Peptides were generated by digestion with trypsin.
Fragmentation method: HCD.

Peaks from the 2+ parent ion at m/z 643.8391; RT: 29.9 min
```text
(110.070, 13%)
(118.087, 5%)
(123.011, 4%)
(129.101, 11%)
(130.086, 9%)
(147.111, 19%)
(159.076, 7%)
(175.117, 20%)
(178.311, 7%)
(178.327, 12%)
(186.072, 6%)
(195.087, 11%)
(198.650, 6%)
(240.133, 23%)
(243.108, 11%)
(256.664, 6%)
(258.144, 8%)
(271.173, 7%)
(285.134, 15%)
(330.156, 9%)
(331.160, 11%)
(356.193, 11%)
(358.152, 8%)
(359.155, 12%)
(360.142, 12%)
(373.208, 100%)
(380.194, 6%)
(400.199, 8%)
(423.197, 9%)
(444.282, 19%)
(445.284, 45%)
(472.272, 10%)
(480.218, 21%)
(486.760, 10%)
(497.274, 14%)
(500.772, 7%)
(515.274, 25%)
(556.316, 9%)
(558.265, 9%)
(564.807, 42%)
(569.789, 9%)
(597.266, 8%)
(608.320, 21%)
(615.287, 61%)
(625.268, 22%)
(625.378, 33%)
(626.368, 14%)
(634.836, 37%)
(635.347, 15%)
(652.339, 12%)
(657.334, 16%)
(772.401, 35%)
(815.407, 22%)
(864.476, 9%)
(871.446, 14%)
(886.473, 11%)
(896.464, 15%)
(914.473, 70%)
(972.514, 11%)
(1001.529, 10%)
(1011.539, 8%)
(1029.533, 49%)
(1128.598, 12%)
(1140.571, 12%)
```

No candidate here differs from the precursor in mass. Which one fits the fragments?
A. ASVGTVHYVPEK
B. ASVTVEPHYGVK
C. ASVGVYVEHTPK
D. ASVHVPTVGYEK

A fits best.

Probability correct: 0.99
Identified fragments:
110.070: Imm-H
129.101: y1-18
130.086: y1-17
147.111: y1
159.076: b2
240.133: b3-18
258.144: b3
373.208: y3
400.199: internal VHY
472.272: y4
486.760: y8^2+
497.274: b6-18
515.274: b6
564.807: y10^2+
608.320: y11^2+
634.836: prec-18^2+
635.347: y5
652.339: b7
772.401: y6
815.407: b8
886.473: a9
896.464: b9-18
914.473: b9
972.514: y8
1011.539: b10
1029.533: y9
1128.598: y10
1140.571: b11